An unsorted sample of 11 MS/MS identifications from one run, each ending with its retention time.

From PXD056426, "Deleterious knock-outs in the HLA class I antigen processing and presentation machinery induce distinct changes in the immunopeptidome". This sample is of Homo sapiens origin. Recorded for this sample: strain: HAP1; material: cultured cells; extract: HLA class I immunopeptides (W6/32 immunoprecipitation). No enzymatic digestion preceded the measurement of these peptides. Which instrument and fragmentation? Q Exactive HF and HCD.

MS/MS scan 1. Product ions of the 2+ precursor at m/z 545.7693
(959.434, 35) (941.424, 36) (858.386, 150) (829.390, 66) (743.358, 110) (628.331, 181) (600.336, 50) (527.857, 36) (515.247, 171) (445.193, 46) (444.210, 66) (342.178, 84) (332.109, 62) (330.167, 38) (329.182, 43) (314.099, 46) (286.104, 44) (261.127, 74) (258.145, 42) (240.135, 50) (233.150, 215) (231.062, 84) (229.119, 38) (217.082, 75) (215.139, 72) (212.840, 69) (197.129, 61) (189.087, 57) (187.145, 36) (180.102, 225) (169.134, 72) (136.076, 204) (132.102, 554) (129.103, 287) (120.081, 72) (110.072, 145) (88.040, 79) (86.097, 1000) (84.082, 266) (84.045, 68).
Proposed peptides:
1) KEADAIDDTL | 0.99
Explained peaks:
86.097 → immonium L/I
132.102 → y1+
84.082 → immonium K-NH3
233.150 → y2+
628.331 → b6+
515.247 → b5+
858.386 → b8+
743.358 → b7+
231.062 → int. DD
88.040 → immonium D
217.082 → int. DT
215.139 → y2-H2O+
84.045 → immonium E-H2O
444.210 → b4+
332.109 → int. DDT
189.087 → int. DT-CO
600.336 → a6+
240.135 → b2-H2O+
445.193 → y4-H2O+
314.099 → int. DDT-H2O
329.182 → b3+
258.145 → b2+
229.119 → int. ID
330.167 → y3-H2O+
941.424 → b9-H2O+
959.434 → b9+
Elution time: 57.0 minutes

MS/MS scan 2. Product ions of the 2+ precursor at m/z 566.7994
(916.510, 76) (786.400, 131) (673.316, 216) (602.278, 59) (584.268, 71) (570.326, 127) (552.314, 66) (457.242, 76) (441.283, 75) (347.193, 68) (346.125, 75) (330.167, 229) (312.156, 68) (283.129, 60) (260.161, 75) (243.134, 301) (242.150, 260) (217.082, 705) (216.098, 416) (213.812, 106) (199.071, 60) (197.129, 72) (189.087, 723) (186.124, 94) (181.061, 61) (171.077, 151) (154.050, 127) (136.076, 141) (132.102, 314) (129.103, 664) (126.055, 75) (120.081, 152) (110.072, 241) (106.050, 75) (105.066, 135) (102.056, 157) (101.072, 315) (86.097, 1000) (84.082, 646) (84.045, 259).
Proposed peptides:
1) SEEGKAAISQL | 0.99
Explained peaks:
86.097 → immonium L/I
189.087 → a2+
217.082 → b2+
84.082 → immonium K-NH3
216.098 → int. SQ
101.072 → immonium Q
132.102 → y1+
243.134 → y2-NH3+
242.150 → y2-H2O+
84.045 → immonium E-H2O
330.167 → y3-NH3+
673.316 → b7+
102.056 → immonium E
786.400 → b8+
186.124 → int. GK
916.510 → y9+
346.125 → b3+
260.161 → y2+
584.268 → b6-H2O+
347.193 → y3+
199.071 → b2-H2O+
602.278 → b6+
Elution time: 52.2 minutes

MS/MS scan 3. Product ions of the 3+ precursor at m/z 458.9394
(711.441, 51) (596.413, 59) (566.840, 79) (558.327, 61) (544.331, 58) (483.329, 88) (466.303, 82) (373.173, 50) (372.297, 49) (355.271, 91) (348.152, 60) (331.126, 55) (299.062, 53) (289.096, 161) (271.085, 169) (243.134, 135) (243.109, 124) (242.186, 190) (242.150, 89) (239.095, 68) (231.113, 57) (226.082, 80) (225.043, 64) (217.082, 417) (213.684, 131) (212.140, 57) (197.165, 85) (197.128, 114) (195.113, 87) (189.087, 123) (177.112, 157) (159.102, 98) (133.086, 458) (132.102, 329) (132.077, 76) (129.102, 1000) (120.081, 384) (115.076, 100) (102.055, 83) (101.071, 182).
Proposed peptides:
1) KLLQLDKEFQL | 0.99
Explained peaks:
120.081 → immonium F
132.102 → y1+
242.186 → b2+
101.071 → immonium Q
243.134 → y2-NH3+
355.271 → b3+
242.150 → y2-H2O+
483.329 → b4+
102.055 → immonium E
466.303 → b4-NH3+
558.327 → b9++
596.413 → b5+
711.441 → b6+
373.173 → int. DKE
Elution time: 90.4 minutes

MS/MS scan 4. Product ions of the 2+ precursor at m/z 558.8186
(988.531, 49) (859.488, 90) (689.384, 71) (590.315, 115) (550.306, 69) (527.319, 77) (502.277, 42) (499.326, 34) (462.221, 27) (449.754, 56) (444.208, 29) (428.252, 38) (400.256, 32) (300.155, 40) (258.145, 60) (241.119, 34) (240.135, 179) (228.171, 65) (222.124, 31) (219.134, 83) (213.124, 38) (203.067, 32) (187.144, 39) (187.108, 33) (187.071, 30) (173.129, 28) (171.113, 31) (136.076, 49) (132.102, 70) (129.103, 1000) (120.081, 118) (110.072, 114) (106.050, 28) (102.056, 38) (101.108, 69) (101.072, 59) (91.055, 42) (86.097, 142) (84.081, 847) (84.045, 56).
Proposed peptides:
1) KEGIVKQDSL | 0.99
Explained peaks:
84.081 → immonium K-NH3
240.135 → b2-H2O+
86.097 → immonium L/I
590.315 → y5+
859.488 → y8+
219.134 → y2+
527.319 → b5+
689.384 → y6+
132.102 → y1+
550.306 → parent-NH3++
101.108 → a1+
258.145 → b2+
101.072 → immonium Q
449.754 → b8++
84.045 → immonium E-H2O
988.531 → y9+
300.155 → int. EGI
428.252 → b4+
102.056 → immonium E
499.326 → a5+
241.119 → b2-NH3+
400.256 → a4+
444.208 → y4-H2O+
462.221 → y4+
Elution time: 36.7 minutes

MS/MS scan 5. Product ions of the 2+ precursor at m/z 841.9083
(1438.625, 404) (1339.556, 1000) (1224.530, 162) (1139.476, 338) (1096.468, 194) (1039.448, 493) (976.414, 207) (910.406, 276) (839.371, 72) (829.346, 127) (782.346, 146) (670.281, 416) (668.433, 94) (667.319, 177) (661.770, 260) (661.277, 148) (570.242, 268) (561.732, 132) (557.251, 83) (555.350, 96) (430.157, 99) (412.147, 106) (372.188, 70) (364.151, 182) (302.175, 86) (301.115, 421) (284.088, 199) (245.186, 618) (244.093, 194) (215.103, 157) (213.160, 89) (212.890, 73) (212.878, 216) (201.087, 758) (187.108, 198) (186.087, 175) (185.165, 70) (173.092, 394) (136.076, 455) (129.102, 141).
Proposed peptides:
1) AEYFRDQEGQDVLL | 0.99
Explained peaks:
1339.556 → b11+
201.087 → b2+
245.186 → y2+
1039.448 → b8+
136.076 → immonium Y
301.115 → int. GQD
670.281 → b11++
1438.625 → b12+
173.092 → a2+
910.406 → b7+
661.770 → b11-NH3++
187.108 → int. DV-CO
1096.468 → b9+
244.093 → int. DQ
364.151 → b3+
667.319 → b5+
186.087 → int. GQ
1224.530 → b10+
215.103 → int. DV
661.277 → b11-H2O++
782.346 → b6+
430.157 → int. DQEG
213.160 → int. VL
185.165 → int. VL-CO
Elution time: 85.0 minutes

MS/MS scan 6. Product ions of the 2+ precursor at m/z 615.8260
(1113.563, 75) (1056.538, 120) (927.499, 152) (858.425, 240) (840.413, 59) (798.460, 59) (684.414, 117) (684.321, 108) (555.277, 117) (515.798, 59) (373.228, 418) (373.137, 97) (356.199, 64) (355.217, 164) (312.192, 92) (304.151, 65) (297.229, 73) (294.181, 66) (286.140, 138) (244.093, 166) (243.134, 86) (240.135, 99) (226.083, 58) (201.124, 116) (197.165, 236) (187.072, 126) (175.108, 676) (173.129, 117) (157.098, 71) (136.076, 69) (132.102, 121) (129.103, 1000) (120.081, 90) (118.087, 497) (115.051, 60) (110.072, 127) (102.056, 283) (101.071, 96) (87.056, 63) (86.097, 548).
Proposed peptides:
1) KMLPTLGGEEGV | 0.99
Explained peaks:
175.108 → y2+
86.097 → immonium L/I
118.087 → y1+
373.228 → b3+
102.056 → immonium E
858.425 → y9+
244.093 → int. GGE
355.217 → b3-H2O+
927.499 → b9+
286.140 → y3-H2O+
187.072 → int. GE
1056.538 → b10+
684.414 → b6+
555.277 → int. PTLGGE
373.137 → int. GGEE
312.192 → int. LPT
1113.563 → b11+
157.098 → y2-H2O+
294.181 → int. LPT-H2O
304.151 → y3+
356.199 → b3-NH3+
87.056 → int. GG-CO
115.051 → int. GG
840.413 → y9-H2O+
798.460 → b8+
226.083 → int. GGE-H2O
Elution time: 76.1 minutes

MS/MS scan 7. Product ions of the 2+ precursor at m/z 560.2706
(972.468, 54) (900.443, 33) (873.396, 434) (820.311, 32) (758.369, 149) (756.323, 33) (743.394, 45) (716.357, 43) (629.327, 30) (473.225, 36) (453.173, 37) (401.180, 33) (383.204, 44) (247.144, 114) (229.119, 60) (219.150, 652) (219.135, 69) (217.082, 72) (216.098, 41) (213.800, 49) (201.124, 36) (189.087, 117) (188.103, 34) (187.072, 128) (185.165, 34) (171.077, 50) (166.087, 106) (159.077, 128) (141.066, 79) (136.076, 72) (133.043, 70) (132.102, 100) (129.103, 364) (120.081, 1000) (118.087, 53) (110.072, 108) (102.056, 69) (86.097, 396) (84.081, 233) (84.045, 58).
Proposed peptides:
1) FVDERPEEV | 0.99
Explained peaks:
120.081 → immonium F
219.150 → a2+
758.369 → y6+
247.144 → b2+
102.056 → immonium E
229.119 → y2-H2O+
84.045 → immonium E-H2O
972.468 → y8+
118.087 → y1+
383.204 → int. ERP
473.225 → y4+
401.180 → int. DER
629.327 → y5+
Elution time: 51.5 minutes

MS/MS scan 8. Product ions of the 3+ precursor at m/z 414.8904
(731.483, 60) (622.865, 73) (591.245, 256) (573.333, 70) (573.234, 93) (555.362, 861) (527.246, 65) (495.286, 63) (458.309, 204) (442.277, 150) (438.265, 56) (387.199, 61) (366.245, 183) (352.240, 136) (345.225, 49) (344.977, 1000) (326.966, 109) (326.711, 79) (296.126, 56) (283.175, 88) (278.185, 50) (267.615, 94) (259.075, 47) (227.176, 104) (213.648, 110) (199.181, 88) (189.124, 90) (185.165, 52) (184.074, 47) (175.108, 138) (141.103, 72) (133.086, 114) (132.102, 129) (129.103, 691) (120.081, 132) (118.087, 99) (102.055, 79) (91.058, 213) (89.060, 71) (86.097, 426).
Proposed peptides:
1) KEM[+15.9949]EGPPGLRL | 0.99
Explained peaks:
555.362 → y5+
86.097 → immonium L/I
591.245 → b5+
458.309 → y4+
132.102 → y1+
267.615 → b4++
573.234 → b5-H2O+
102.055 → immonium E
326.711 → y6++
527.246 → b5-CH4SO+
296.126 → b5++
278.185 → y5++
Elution time: 58.6 minutes

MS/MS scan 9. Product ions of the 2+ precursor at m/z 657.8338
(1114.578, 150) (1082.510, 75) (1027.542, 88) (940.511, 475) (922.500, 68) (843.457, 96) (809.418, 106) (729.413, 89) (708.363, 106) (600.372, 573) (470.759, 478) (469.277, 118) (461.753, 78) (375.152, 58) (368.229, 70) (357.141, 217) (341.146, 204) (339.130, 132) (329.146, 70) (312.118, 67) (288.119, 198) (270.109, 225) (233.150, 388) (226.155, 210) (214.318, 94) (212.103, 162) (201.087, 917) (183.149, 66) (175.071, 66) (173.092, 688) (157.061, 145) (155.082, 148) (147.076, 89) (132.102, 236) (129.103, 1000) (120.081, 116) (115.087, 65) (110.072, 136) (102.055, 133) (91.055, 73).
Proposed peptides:
1) AESSPNEPKAATL | 0.99
Explained peaks:
201.087 → b2+
173.092 → a2+
600.372 → y6+
470.759 → y9++
940.511 → y9+
233.150 → y2+
132.102 → y1+
270.109 → b3-H2O+
357.141 → b4-H2O+
226.155 → int. PK
341.146 → int. PNE
288.119 → b3+
212.103 → int. PN
1114.578 → y11+
157.061 → int. SS-H2O
102.055 → immonium E
469.277 → int. PKAAT
843.457 → y8+
147.076 → int. SS-CO
729.413 → y7+
1027.542 → y10+
461.753 → y9-H2O++
1082.510 → b11+
368.229 → int. PKAA
922.500 → y9-H2O+
175.071 → int. SS
375.152 → b4+
Elution time: 44.1 minutes

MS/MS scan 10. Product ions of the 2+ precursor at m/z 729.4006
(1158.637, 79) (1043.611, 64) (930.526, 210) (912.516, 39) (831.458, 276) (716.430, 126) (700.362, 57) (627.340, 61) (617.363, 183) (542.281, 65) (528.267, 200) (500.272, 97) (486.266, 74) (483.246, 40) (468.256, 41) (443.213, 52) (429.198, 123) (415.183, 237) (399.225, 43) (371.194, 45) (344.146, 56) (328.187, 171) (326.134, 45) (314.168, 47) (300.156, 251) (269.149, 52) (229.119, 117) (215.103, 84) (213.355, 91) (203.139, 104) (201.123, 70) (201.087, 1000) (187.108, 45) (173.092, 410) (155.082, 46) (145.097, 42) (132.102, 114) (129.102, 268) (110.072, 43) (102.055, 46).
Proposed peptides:
1) AEVDLVDVKGQTAL | 0.99
Explained peaks:
201.087 → b2+
173.092 → a2+
831.458 → y8+
300.156 → b3+
415.183 → b4+
930.526 → y9+
528.267 → b5+
617.363 → y6+
328.187 → int. VDL
716.430 → y7+
229.119 → int. EV
132.102 → y1+
203.139 → y2+
500.272 → a5+
215.103 → int. VD
1158.637 → y11+
201.123 → int. EV-CO
1043.611 → y10+
627.340 → b6+
344.146 → int. EVD
443.213 → int. DLVD
102.055 → immonium E
326.134 → int. EVD-H2O
187.108 → int. VD-CO
912.516 → y9-H2O+
Elution time: 84.4 minutes

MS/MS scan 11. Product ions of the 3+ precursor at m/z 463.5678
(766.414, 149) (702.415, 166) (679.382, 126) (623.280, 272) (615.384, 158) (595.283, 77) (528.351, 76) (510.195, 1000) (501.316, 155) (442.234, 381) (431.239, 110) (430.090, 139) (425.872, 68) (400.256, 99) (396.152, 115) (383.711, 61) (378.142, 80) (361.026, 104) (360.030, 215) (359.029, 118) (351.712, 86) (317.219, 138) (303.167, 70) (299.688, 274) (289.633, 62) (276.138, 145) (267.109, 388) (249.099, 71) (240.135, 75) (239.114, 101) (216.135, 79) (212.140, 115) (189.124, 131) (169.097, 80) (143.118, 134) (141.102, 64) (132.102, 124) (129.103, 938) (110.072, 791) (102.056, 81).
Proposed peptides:
1) HEENISSKM[+15.9949]KGL | 0.99
Explained peaks:
510.195 → b4+
110.072 → immonium H
267.109 → b2+
442.234 → parent-CH4SO+++
623.280 → b5+
702.415 → y7-CH4SO+
615.384 → y6-CH4SO+
766.414 → y7+
276.138 → int. KM[+15.9949]
317.219 → y3+
189.124 → y2+
679.382 → y6+
132.102 → y1+
396.152 → b3+
239.114 → a2+
400.256 → y4-CH4SO+
351.712 → y7-CH4SO++
102.056 → immonium E
378.142 → b3-H2O+
216.135 → int. SK
595.283 → a5+
528.351 → y5-CH4SO+
249.099 → b2-H2O+
303.167 → int. SSK
383.711 → y7++
Elution time: 24.0 minutes